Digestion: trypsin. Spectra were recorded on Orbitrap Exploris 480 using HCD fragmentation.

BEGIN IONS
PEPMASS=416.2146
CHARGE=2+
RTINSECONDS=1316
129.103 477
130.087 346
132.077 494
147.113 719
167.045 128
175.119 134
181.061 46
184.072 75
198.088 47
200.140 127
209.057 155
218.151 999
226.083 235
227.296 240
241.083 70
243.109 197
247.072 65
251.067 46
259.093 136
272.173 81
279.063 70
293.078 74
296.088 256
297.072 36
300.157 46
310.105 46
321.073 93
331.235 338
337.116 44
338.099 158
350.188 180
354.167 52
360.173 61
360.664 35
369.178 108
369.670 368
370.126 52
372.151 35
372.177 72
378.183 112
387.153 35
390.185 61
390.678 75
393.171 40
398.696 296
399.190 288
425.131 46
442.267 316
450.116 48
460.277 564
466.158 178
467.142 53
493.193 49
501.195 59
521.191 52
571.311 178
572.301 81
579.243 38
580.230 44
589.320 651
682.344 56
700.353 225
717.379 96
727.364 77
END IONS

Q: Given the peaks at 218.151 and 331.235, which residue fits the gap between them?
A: The match is leucine or isoleucine (L/I): gap 113.084, residue mass 113.084.

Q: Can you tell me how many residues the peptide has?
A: The peptide has 7 residues.

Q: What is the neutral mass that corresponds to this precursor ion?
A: 830.415 Da. Working: subtract the proton mass 1.00728 from the m/z, then multiply by 2.

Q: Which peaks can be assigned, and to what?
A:
218.151	y2
147.113	y1
589.320	y5
460.277	y4
129.103	y1-H2O
130.087	y1-NH3
331.235	y3
442.267	y4-H2O
226.083	b2-NH3
700.353	y6-NH3
243.109	b2
350.188	y6-H2O++
571.311	y5-H2O
259.093	internal EE
200.140	y2-H2O
717.379	y6
372.177	internal EEI
241.083	internal EE-H2O
501.195	b4
354.167	internal EEI-H2O
372.151	b3
387.153	internal QEE

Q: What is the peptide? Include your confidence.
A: NQEEIAK
Match probability: 99%
Not ruled out: none

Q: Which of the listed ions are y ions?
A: y1, y2, y3, y4, y5 and y6.

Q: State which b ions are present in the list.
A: b2, b3 and b4.